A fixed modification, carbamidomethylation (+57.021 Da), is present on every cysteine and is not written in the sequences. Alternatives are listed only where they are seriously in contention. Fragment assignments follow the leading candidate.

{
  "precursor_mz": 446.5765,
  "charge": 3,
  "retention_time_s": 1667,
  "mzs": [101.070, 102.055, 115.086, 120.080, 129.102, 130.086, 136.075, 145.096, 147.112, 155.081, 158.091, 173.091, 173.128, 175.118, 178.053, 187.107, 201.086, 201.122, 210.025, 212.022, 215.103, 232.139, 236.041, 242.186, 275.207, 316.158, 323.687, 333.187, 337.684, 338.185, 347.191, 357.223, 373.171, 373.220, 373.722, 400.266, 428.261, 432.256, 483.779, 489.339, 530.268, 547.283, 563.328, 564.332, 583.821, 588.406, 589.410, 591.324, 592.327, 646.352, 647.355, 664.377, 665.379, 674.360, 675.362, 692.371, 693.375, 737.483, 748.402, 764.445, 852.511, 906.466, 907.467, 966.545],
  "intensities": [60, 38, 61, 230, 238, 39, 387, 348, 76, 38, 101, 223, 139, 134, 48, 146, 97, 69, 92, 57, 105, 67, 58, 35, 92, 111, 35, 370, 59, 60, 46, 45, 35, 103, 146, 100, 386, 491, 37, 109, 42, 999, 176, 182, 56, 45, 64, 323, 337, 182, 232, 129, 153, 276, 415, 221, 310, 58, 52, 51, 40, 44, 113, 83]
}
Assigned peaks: 175.12 y1 | 232.14 y2 | 333.19 y3 | 432.26 y4 | 547.28 y5 | 646.35 y6 | 357.22 b3 | 428.26 b4 | 591.32 b5 | 692.37 b6 | 906.47 b8 | 158.09 y1-NH3 | 316.16 y3-NH3 | 120.08 b2-NH3^2 | 674.36 b6-H2O | 337.68 b6-H2O^2 | 400.27 a4 | 563.33 a5 | 664.38 a6 | 145.10 int. TA-CO | 155.08 int. TA-H2O | 173.09 int. TA | 173.13 int. VT-CO | 187.11 int. VD-CO | 201.12 int. VT | 215.10 int. VD | 373.17 int. DVTG | 136.08 immonium Y
Proposed peptide: RVTAYTVDVTGR
Confidence: near certain
Molecular formula: C57H96N18O19 | Source protein: AHNAK nucleoprotein (Ahnak, E9Q616) | Protein positions: 157-168

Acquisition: Sample species: Mus musculus. Sample conditions: material: keratinocytes; genotype: Cre-inducible TurboID-MAP3K1 transgenic. Cleaved with trypsin. The spectra come from Orbitrap Eclipse, and fragmentation was by HCD.